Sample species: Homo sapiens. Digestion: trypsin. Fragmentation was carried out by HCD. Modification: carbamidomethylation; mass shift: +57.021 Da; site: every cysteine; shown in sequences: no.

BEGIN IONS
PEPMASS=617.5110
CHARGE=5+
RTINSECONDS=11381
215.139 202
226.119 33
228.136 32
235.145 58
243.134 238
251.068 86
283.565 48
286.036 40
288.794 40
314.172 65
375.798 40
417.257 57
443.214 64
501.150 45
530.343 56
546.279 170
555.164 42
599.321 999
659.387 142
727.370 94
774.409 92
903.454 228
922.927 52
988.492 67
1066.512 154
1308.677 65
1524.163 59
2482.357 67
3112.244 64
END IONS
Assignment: LEAELGNMQGLVEDFKNKYEDEINKR selected as M+1
Certainty: 0.90
Molecular formula: C133H212N36O46S
Calculated mass: 3081.5077 Da
Explained intensity: 44%
Cleavages seen: 11 of 25
Protein: Keratin, type II cytoskeletal 8 (KRT8, P05787)
Order taken from the database: L1-E2, L5-N7, M8-K16, N17-K18, N24-R26
Assignments: 215.139 a2; 228.136 internal IN; 243.134 b2; 314.172 b3; 417.257 y3; 443.214 b4; 530.343 y4; 659.387 y5; 727.370 b7; 774.409 y6; 903.454 y7; 1066.512 y8; 1308.677 y10